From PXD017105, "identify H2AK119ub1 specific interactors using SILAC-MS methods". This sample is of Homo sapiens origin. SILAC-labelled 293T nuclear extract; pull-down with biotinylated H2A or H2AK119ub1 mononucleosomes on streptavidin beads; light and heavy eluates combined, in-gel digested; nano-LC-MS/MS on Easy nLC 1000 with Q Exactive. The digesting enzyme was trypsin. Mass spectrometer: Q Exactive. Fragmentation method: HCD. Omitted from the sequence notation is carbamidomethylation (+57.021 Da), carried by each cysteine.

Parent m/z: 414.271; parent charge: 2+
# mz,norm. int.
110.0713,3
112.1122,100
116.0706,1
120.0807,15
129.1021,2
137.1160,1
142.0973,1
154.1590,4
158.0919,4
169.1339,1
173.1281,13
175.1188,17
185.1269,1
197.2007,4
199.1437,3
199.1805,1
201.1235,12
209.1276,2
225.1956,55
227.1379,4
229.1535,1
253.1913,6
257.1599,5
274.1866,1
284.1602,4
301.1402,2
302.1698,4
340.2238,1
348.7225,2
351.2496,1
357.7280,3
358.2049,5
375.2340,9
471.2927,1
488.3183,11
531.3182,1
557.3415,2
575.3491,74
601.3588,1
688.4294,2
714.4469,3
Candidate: [+26.0157]-LLSITVR (confidence 0.80)
Annotation: a(1) 112.1122, y(1)-NH3 158.0919, int. LS-CO 173.1281, y(1) 175.1188, int. LS 201.1235, a(2) 225.1956, b(2) 253.1913, y(2)-NH3 257.1599, y(2) 274.1866, int. SIT-H2O 284.1602, int. SIT 302.1698, b(3) 340.2238, y(3)-NH3 358.2049, y(3) 375.2340, y(4)-NH3 471.2927, y(4) 488.3183, y(5)-H2O 557.3415, y(5) 575.3491, y(6) 688.4294